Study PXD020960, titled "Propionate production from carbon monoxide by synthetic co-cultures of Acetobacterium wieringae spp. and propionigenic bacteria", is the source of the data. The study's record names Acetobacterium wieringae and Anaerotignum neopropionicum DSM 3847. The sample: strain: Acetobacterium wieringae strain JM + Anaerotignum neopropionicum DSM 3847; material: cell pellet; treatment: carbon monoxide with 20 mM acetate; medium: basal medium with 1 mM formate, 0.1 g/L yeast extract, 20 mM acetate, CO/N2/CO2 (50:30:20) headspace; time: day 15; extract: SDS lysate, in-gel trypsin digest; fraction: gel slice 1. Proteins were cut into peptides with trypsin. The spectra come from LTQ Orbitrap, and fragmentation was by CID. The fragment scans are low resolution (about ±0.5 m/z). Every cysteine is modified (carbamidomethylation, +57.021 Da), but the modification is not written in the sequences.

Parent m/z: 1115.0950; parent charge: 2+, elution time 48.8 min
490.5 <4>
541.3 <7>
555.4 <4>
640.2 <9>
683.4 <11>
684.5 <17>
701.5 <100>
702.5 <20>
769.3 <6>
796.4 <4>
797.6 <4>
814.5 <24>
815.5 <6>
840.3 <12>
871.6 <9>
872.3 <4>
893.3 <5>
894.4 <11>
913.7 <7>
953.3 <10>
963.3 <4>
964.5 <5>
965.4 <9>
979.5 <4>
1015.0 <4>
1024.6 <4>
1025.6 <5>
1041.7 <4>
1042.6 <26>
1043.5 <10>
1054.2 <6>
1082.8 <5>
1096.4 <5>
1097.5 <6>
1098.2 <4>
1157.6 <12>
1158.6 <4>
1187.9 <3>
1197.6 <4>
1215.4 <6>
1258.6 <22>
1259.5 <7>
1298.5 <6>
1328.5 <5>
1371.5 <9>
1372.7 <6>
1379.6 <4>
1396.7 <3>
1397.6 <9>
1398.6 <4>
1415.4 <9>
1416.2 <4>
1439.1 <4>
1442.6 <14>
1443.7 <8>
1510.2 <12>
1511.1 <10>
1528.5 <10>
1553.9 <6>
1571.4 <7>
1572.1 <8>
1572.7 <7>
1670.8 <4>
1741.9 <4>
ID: SIATDAVEALTDEVIPNKNTK [0.90]
Elemental formula: C95H161N25O36; Precursor error: +9.8 ppm; Intensity explained: 71%; Bond coverage: 14 of 20; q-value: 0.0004; Source protein: Cellulosome-anchoring protein (ancA_4, A0A136WF80); Position in protein: 157-177; Species: Anaerotignum neopropionicum; Residues the ladder does not order: S1-I2, T4-D5, P16-N17, K18-K21
Assignments: y(4) at 490.5; b(6)-H2O at 541.3; b(7)-H2O at 640.2; y(6)-H2O at 683.4; y(6) at 701.5; y(6) M+1 at 702.5; b(8)-H2O at 769.3; y(7)-H2O at 796.4; y(7) at 814.5; y(7) M+1 at 815.5; b(9)-H2O at 840.3; y(16)++ at 871.6; y(8) at 913.7; b(10)-H2O at 953.3; y(18)++ at 979.5; y(19)++ at 1015.0; y(9)-H2O at 1024.6; y(9)-NH3 at 1025.6; y(9) at 1042.6; y(9) M+1 at 1043.5; y(10) at 1157.6; y(10) M+1 at 1158.6; y(11) at 1258.6; y(11) M+1 at 1259.5; b(13)-H2O at 1298.5; y(12) at 1371.5; y(12) M+1 at 1372.7; b(14)-H2O at 1397.6; b(14)-H2O M+1 at 1398.6; b(14) at 1415.4; y(13) at 1442.6; y(13) M+1 at 1443.7; y(14)-H2O at 1553.9; y(14) at 1572.1; y(15) at 1670.8; y(16) at 1741.9